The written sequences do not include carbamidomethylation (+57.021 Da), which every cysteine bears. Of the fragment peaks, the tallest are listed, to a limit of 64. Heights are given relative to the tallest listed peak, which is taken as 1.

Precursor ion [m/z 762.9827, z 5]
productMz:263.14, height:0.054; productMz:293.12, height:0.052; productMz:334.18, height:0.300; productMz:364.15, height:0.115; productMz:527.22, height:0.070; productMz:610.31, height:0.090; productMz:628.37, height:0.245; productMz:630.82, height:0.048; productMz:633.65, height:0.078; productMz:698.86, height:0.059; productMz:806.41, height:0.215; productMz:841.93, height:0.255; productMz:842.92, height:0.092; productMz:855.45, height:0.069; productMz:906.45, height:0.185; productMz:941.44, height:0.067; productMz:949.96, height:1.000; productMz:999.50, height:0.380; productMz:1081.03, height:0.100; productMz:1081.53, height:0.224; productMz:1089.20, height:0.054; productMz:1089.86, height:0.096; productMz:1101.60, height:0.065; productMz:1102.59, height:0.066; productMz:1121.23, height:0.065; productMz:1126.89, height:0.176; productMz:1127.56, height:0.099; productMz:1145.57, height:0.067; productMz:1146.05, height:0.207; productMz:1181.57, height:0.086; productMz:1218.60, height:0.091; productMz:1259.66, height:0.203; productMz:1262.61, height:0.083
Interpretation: SVFVLDENGKVVYAEYVSEATNHPNYEKPIEAAK
Confidence: 90%
PTMs: none
Mass error: -0.5 ppm
Explained intensity: 76%
Species: Bacillus subtilis
Neutral mass: 3809.877 Da
Residues the ladder does not order: S1-F3, D6-V12, Y13-A14, T21-N22, P24-K28, P29-K34
Fragment matches: 263.14: internal VY | 334.18: b3 | 364.15: internal YAE | 628.37: y6 | 633.65: y17^3 | 698.86: y12^2 | 806.41: y14^2 | 841.93: y15^2 | 906.45: y16^2 | 941.44: y17-17^2 | 949.96: y17^2 | 999.50: y18^2 | 1081.03: y19^2 | 1081.53: y19^2 isotope | 1089.20: y29^3 | 1126.89: y30^3 | 1145.57: y20^2 | 1259.66: y11 | 1262.61: y22^2

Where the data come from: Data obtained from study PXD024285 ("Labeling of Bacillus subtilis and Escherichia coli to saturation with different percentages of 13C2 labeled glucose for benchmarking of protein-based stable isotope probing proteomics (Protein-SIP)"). Species in the dataset: Escherichia coli and Bacillus subtilis subsp. subtilis 6051-HGW. Sample conditions: strain: ATCC 6051; material: cells; medium: Bacillus minimal medium with glucose; treatment: glucose-2-13C labeling; dose: 0% 13C2 glucose (natural abundance). Digestion enzyme: trypsin. The mass spectrometer used was Q Exactive Plus, with HCD as the fragmentation method.